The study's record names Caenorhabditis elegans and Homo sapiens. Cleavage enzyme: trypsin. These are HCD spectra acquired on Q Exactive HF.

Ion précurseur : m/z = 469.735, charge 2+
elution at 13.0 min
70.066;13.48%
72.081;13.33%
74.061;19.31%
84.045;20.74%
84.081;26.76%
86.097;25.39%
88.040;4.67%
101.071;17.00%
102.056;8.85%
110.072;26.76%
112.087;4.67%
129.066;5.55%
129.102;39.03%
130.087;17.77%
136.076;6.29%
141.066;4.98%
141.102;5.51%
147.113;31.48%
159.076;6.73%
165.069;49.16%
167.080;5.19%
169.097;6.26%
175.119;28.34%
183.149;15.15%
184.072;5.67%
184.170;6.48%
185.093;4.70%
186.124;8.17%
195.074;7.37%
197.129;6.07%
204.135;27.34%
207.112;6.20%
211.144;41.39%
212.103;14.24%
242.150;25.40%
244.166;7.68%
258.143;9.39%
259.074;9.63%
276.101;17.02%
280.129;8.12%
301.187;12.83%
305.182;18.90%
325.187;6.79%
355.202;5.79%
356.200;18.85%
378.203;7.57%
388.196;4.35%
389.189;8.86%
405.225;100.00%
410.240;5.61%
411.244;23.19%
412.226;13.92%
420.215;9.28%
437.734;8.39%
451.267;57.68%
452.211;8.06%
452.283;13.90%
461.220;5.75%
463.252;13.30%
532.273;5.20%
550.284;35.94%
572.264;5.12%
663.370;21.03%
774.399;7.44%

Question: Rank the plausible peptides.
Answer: M[Oxidation]QLSGTTGK
Chance of being right: 99%

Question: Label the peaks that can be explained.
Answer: 74.06 = imm. T | 84.05 = imm. Q-NH3 | 84.08 = imm. K-NH3 | 86.10 = imm. L/I | 101.07 = imm. Q | 129.10 = y(1)-H2O | 130.09 = y(1)-NH3 | 147.11 = y(1) | 186.12 = y(2)-H2O | 204.14 = y(2) | 212.10 = b(2)-CH4SO | 258.14 = internal LSG | 259.07 = b(2)-NH3 | 276.10 = b(2) | 305.18 = y(3) | 325.19 = b(3)-CH4SO | 389.19 = b(3) | 437.73 = precursor-CH4SO++ | 461.22 = precursor-NH3++ | 463.25 = y(5) | 532.27 = y(6)-H2O | 550.28 = y(6) | 663.37 = y(7) | 774.40 = y(8)-NH3

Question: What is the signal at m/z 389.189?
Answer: m/z 389.189 is b(3): the first 3 residues (MQL), charge 1+.